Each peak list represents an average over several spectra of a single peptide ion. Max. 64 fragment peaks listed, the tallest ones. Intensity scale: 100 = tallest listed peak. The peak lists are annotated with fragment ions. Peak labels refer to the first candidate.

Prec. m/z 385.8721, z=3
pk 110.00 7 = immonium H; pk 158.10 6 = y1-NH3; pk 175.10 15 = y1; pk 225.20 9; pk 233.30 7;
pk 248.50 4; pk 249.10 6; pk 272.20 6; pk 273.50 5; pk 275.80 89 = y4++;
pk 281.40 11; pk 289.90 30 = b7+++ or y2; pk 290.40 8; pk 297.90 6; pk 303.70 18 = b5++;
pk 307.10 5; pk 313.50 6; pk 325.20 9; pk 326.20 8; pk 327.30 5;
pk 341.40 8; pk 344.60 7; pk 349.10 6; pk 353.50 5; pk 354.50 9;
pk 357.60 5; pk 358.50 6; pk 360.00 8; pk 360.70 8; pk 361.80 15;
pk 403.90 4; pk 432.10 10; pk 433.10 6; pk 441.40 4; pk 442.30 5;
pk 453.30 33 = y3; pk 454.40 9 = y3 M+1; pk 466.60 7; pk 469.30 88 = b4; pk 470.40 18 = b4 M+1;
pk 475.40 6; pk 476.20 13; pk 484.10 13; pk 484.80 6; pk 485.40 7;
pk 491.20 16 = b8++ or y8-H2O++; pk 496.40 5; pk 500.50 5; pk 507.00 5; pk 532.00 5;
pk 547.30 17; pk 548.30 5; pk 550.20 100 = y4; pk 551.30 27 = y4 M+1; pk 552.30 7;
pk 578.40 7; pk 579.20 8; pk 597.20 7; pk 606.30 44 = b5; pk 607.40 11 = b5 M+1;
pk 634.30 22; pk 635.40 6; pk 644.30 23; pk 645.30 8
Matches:
1. RLAQHPYDR	99%
Modifications: none; Matched intensity: 57%; Cleavages seen: 4 of 8; From protein: DNA helicase IV (helD, P15038); Position in protein: 11-19; Order not shown by the fragments: R1-Q4, Y7-D8

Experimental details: Taxonomy: Escherichia coli. The peptide ions were fragmented by CID. Low-resolution MS/MS; allow 0.5 m/z on fragment masses.